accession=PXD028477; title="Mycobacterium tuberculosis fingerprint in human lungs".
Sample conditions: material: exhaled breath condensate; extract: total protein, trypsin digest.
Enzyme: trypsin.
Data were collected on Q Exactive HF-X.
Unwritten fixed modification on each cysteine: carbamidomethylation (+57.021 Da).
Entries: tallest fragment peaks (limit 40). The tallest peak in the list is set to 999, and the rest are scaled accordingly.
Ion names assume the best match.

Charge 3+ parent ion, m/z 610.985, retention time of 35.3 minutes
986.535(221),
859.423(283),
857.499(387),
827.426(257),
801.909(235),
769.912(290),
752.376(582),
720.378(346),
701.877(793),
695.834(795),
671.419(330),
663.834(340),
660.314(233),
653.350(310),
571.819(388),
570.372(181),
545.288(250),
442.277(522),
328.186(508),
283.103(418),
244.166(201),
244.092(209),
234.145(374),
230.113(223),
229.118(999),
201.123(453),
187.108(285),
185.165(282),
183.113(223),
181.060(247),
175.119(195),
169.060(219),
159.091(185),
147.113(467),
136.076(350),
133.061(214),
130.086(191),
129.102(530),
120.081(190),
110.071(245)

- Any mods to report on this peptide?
  Yes, record oxidation on M8.

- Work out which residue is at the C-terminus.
  Lysine, symbol K.

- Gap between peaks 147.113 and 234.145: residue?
  The step is 87.032; serine (S) has residue mass 87.032 and matches it.

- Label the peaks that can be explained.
  129.102 y1-H2O, 130.086 y1-NH3, 147.113 y1, 201.123 a2, 229.118 b2, 230.113 int AAS, 234.145 y2, 328.186 b3, 545.288 y10++, 660.314 y12++, 663.834 y13-CH4SO++, 695.834 y13++, 720.378 y14-CH4SO++, 752.376 y14++, 769.912 y15-CH4SO++, 801.909 y15++, 827.426 y16-CH4SO++, 859.423 y16++

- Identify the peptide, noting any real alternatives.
  IDVIADDM[Oxidation]RPELAAASK (prob. 90%)

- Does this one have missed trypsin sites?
  No missed cleavages.